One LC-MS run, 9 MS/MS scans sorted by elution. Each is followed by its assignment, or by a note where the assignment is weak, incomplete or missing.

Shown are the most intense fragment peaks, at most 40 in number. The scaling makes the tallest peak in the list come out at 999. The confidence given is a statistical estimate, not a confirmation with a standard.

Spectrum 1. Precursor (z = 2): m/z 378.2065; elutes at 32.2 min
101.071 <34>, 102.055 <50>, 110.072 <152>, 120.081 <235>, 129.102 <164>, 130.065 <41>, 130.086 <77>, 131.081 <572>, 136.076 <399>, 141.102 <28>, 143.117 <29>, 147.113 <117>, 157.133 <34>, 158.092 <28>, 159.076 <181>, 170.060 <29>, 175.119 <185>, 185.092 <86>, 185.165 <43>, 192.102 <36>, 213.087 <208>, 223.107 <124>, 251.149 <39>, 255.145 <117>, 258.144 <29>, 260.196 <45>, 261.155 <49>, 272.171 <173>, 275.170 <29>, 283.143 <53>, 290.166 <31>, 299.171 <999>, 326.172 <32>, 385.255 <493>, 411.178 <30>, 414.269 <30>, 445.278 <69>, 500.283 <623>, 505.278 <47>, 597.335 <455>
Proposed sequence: SAPDLPR, probable
Formula: C32H54N10O11 | Precursor mass error: +1.4 ppm
Annotation:
101.071 <34> [none], 102.055 <50> [none], 110.072 <152> [none], 120.081 <235> [none], 129.102 <164> [none], 130.065 <41> [none], 130.086 <77> [none], 131.081 <572> [a2+], 136.076 <399> [none], 141.102 <28> [none], 143.117 <29> [none], 147.113 <117> [none], 157.133 <34> [none], 158.092 <28> [y1-NH3+], 159.076 <181> [b2+], 170.060 <29> [none], 175.119 <185> [y1+], 185.092 <86> [int PD-CO], 185.165 <43> [none], 192.102 <36> [none], 213.087 <208> [int PD], 223.107 <124> [none], 251.149 <39> [none], 255.145 <117> [y2-NH3+], 258.144 <29> [none], 260.196 <45> [none], 261.155 <49> [none], 272.171 <173> [y2+], 275.170 <29> [none], 283.143 <53> [none], 290.166 <31> [y5-H2O++], 299.171 <999> [y5++], 326.172 <32> [int PDL], 385.255 <493> [y3+], 411.178 <30> [none], 414.269 <30> [none], 445.278 <69> [none], 500.283 <623> [y4+], 505.278 <47> [none], 597.335 <455> [y5+]

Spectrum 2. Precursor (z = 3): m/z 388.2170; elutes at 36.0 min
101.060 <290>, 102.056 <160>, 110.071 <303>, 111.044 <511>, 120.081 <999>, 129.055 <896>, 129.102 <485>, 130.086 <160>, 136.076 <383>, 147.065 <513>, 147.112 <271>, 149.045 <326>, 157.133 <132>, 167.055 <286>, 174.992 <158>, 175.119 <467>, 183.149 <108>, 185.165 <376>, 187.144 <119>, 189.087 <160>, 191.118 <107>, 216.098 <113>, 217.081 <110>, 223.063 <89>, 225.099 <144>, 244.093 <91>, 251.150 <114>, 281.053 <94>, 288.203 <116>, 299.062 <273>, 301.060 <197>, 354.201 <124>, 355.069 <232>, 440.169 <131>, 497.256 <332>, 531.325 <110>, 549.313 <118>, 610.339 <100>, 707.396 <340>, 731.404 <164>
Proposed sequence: IVNEPLGGAHR, favoured
Annotation:
101.060 <290> [none], 102.056 <160> [imm. E], 110.071 <303> [imm. H], 111.044 <511> [none], 120.081 <999> [none], 129.055 <896> [none], 129.102 <485> [none], 130.086 <160> [none], 136.076 <383> [none], 147.065 <513> [none], 147.112 <271> [none], 149.045 <326> [none], 157.133 <132> [none], 167.055 <286> [none], 174.992 <158> [none], 175.119 <467> [y1+], 183.149 <108> [none], 185.165 <376> [a2+], 187.144 <119> [none], 189.087 <160> [none], 191.118 <107> [none], 216.098 <113> [none], 217.081 <110> [none], 223.063 <89> [none], 225.099 <144> [none], 244.093 <91> [none], 251.150 <114> [none], 281.053 <94> [none], 288.203 <116> [none], 299.062 <273> [none], 301.060 <197> [none], 354.201 <124> [y7++], 355.069 <232> [none], 440.169 <131> [none], 497.256 <332> [y5+], 531.325 <110> [none], 549.313 <118> [none], 610.339 <100> [y6+], 707.396 <340> [y7+], 731.404 <164> [none]

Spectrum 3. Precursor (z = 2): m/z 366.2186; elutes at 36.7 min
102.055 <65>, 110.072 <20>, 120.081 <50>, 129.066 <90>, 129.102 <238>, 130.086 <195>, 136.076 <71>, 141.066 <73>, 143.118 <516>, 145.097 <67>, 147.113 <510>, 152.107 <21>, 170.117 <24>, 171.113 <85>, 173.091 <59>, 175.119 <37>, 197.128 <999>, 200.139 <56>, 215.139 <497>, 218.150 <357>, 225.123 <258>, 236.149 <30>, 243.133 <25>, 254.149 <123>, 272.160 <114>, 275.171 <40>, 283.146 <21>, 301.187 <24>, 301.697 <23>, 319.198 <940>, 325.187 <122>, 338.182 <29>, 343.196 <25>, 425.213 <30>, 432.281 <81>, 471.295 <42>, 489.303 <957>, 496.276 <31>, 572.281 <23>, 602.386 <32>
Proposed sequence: ELGITAK, uncertain or ELGLTAK, outside chance
The sequence fits with Ile and with Leu.
Annotation (best match):
102.055 <65> [a1+], 110.072 <20> [none], 120.081 <50> [none], 129.066 <90> [none], 129.102 <238> [y1-H2O+], 130.086 <195> [y1-NH3+], 136.076 <71> [none], 141.066 <73> [none], 143.118 <516> [int LG-CO], 145.097 <67> [int TA-CO], 147.113 <510> [y1+], 152.107 <21> [none], 170.117 <24> [none], 171.113 <85> [int LG], 173.091 <59> [int TA], 175.119 <37> [none], 197.128 <999> [none], 200.139 <56> [y2-H2O+], 215.139 <497> [a2+], 218.150 <357> [y2+], 225.123 <258> [b2-H2O+], 236.149 <30> [y5-H2O++], 243.133 <25> [b2+], 254.149 <123> [none], 272.160 <114> [a3+], 275.171 <40> [none], 283.146 <21> [none], 301.187 <24> [y3-H2O+], 301.697 <23> [y6++], 319.198 <940> [y3+], 325.187 <122> [none], 338.182 <29> [none], 343.196 <25> [int GITA], 425.213 <30> [none], 432.281 <81> [y4+], 471.295 <42> [y5-H2O+], 489.303 <957> [y5+], 496.276 <31> [b5-H2O+], 572.281 <23> [none], 602.386 <32> [y6+]

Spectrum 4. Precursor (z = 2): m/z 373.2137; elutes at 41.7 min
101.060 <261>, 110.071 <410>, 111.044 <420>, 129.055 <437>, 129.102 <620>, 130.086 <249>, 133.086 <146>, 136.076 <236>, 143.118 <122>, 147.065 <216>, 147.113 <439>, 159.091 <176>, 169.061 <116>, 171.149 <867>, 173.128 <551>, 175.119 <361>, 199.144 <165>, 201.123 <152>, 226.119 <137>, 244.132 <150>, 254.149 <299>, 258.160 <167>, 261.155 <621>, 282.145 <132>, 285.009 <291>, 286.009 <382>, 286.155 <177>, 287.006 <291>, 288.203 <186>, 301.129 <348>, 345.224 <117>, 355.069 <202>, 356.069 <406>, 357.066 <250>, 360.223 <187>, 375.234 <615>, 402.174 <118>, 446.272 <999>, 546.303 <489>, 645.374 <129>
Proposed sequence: EGIASLR, favoured
Annotation:
101.060 <261> [none], 110.071 <410> [none], 111.044 <420> [none], 129.055 <437> [none], 129.102 <620> [none], 130.086 <249> [none], 133.086 <146> [none], 136.076 <236> [none], 143.118 <122> [none], 147.065 <216> [none], 147.113 <439> [none], 159.091 <176> [none], 169.061 <116> [b2-H2O+], 171.149 <867> [none], 173.128 <551> [none], 175.119 <361> [y1+], 199.144 <165> [none], 201.123 <152> [none], 226.119 <137> [none], 244.132 <150> [none], 254.149 <299> [none], 258.160 <167> [none], 261.155 <621> [none], 282.145 <132> [b3-H2O+], 285.009 <291> [none], 286.009 <382> [none], 286.155 <177> [none], 287.006 <291> [none], 288.203 <186> [y2+], 301.129 <348> [none], 345.224 <117> [none], 355.069 <202> [none], 356.069 <406> [none], 357.066 <250> [none], 360.223 <187> [none], 375.234 <615> [y3+], 402.174 <118> [none], 446.272 <999> [y4+], 546.303 <489> [none], 645.374 <129> [none]

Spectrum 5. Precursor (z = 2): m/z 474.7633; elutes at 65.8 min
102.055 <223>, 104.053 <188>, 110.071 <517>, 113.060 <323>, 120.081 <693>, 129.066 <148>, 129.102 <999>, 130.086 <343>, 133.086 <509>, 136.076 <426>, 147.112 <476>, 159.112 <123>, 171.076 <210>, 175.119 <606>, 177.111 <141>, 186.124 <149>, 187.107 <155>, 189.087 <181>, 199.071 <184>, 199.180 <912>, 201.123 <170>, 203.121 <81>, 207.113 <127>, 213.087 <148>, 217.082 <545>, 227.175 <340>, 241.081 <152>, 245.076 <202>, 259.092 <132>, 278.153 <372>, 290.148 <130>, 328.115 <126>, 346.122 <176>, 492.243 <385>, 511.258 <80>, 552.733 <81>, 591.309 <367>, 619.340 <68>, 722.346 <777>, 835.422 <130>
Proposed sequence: LLMVTTDR, probable
Formula: C40H73N11O13S | Precursor mass error: +1.1 ppm
Annotation:
102.055 <223> [none], 104.053 <188> [imm. M], 110.071 <517> [none], 113.060 <323> [none], 120.081 <693> [none], 129.066 <148> [none], 129.102 <999> [none], 130.086 <343> [none], 133.086 <509> [none], 136.076 <426> [none], 147.112 <476> [none], 159.112 <123> [none], 171.076 <210> [none], 175.119 <606> [y1+], 177.111 <141> [none], 186.124 <149> [none], 187.107 <155> [none], 189.087 <181> [none], 199.071 <184> [none], 199.180 <912> [a2+], 201.123 <170> [none], 203.121 <81> [none], 207.113 <127> [none], 213.087 <148> [none], 217.082 <545> [none], 227.175 <340> [b2+], 241.081 <152> [none], 245.076 <202> [none], 259.092 <132> [none], 278.153 <372> [none], 290.148 <130> [y2+], 328.115 <126> [none], 346.122 <176> [none], 492.243 <385> [y4+], 511.258 <80> [none], 552.733 <81> [none], 591.309 <367> [y5+], 619.340 <68> [none], 722.346 <777> [y6+], 835.422 <130> [y7+]

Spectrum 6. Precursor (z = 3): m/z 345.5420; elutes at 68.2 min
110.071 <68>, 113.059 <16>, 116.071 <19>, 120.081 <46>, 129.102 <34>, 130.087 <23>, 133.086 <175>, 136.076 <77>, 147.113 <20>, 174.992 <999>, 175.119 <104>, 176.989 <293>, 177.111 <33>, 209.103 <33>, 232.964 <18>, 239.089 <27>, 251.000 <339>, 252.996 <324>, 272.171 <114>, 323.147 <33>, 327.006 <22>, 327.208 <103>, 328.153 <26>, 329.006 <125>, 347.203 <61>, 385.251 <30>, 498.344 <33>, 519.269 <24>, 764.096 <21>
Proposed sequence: AHNLTLLPR, probable
Formula: C46H79N15O12 | Precursor mass error: +0.9 ppm
Annotation:
110.071 <68> [imm. H], 113.059 <16> [none], 116.071 <19> [none], 120.081 <46> [none], 129.102 <34> [none], 130.087 <23> [none], 133.086 <175> [none], 136.076 <77> [none], 147.113 <20> [none], 174.992 <999> [none], 175.119 <104> [y1+], 176.989 <293> [none], 177.111 <33> [none], 209.103 <33> [b2+], 232.964 <18> [none], 239.089 <27> [none], 251.000 <339> [none], 252.996 <324> [none], 272.171 <114> [y2+], 323.147 <33> [b3+], 327.006 <22> [none], 327.208 <103> [none], 328.153 <26> [none], 329.006 <125> [none], 347.203 <61> [none], 385.251 <30> [y3+], 498.344 <33> [y4+], 519.269 <24> [b5-H2O+], 764.096 <21> [none]

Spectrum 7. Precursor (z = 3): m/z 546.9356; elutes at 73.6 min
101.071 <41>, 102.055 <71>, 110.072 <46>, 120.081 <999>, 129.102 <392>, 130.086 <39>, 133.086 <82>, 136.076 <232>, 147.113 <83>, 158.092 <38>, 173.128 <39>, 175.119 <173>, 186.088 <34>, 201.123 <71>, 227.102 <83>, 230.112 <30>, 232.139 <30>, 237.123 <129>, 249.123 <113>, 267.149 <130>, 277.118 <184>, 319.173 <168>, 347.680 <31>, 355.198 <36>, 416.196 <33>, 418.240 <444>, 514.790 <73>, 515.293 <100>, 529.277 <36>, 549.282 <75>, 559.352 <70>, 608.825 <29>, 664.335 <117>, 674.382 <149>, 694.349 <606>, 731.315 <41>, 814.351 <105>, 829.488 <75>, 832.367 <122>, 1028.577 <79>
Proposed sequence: VKDTGDDTIFEVSGR, secure
Formula: C69H111N19O27 | Precursor mass error: -2.9 ppm
Annotation:
101.071 <41> [none], 102.055 <71> [imm. E], 110.072 <46> [none], 120.081 <999> [imm. F], 129.102 <392> [none], 130.086 <39> [none], 133.086 <82> [none], 136.076 <232> [none], 147.113 <83> [none], 158.092 <38> [y1-NH3+], 173.128 <39> [none], 175.119 <173> [y1+], 186.088 <34> [none], 201.123 <71> [none], 227.102 <83> [none], 230.112 <30> [none], 232.139 <30> [y2+], 237.123 <129> [none], 249.123 <113> [int FE-CO], 267.149 <130> [none], 277.118 <184> [int FE], 319.173 <168> [y3+], 347.680 <31> [y6++], 355.198 <36> [none], 416.196 <33> [none], 418.240 <444> [y4+], 514.790 <73> [none], 515.293 <100> [none], 529.277 <36> [y5-H2O+], 549.282 <75> [none], 559.352 <70> [none], 608.825 <29> [none], 664.335 <117> [none], 674.382 <149> [none], 694.349 <606> [y6+], 731.315 <41> [b7+], 814.351 <105> [b8-H2O+], 829.488 <75> [none], 832.367 <122> [b8+], 1028.577 <79> [none]

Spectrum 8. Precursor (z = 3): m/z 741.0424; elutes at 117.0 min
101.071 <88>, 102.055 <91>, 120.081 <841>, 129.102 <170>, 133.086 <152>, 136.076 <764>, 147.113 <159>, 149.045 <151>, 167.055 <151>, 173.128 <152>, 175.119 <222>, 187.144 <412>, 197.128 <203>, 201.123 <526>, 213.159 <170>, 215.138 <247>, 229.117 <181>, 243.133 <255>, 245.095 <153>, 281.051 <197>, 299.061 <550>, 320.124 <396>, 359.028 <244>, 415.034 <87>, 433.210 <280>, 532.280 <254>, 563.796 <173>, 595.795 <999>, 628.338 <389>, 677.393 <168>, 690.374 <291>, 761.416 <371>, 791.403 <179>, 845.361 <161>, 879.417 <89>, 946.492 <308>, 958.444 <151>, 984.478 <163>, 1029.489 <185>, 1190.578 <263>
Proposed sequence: GDFIVLTVGEPM[Oxidation]GQAGGTNTLK, probable
Formula: C96H157N25O33S | Precursor mass error: -1.9 ppm
Annotation:
101.071 <88> [imm. Q], 102.055 <91> [imm. E], 120.081 <841> [imm. F], 129.102 <170> [y1-H2O+], 133.086 <152> [none], 136.076 <764> [none], 147.113 <159> [y1+], 149.045 <151> [none], 167.055 <151> [none], 173.128 <152> [none], 175.119 <222> [none], 187.144 <412> [none], 197.128 <203> [none], 201.123 <526> [none], 213.159 <170> [none], 215.138 <247> [none], 229.117 <181> [none], 243.133 <255> [none], 245.095 <153> [none], 281.051 <197> [none], 299.061 <550> [none], 320.124 <396> [b3+], 359.028 <244> [none], 415.034 <87> [none], 433.210 <280> [b4+], 532.280 <254> [b5+], 563.796 <173> [y12-CH4SO++], 595.795 <999> [y12++], 628.338 <389> [none], 677.393 <168> [none], 690.374 <291> [y7+], 761.416 <371> [y8+], 791.403 <179> [none], 845.361 <161> [none], 879.417 <89> [none], 946.492 <308> [y10+], 958.444 <151> [none], 984.478 <163> [none], 1029.489 <185> [none], 1190.578 <263> [y12+]

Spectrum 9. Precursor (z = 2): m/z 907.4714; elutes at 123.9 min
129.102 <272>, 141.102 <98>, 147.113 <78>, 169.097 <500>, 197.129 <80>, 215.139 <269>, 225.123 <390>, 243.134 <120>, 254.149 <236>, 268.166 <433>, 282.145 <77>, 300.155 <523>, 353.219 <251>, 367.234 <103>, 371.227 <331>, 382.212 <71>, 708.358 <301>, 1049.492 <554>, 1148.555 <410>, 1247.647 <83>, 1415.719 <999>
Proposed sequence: ELGVPAVVGC[Carbamidomethyl]GDATDLLK, probable
Formula: C78H132N20O27S | Precursor mass error: -0.5 ppm
Annotation:
129.102 <272> [y1-H2O+], 141.102 <98> [int PA-CO], 147.113 <78> [y1+], 169.097 <500> [int PA], 197.129 <80> [int VP], 215.139 <269> [a2+], 225.123 <390> [b2-H2O+], 243.134 <120> [b2+], 254.149 <236> [int GVP], 268.166 <433> [int VPA], 282.145 <77> [b3-H2O+], 300.155 <523> [b3+], 353.219 <251> [none], 367.234 <103> [int LGVP], 371.227 <331> [none], 382.212 <71> [none], 708.358 <301> [y14++], 1049.492 <554> [y10+], 1148.555 <410> [y11+], 1247.647 <83> [none], 1415.719 <999> [y14+]

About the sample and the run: Proteins were proteolysed with trypsin. MS instrument: Q Exactive HF | fragmentation: HCD.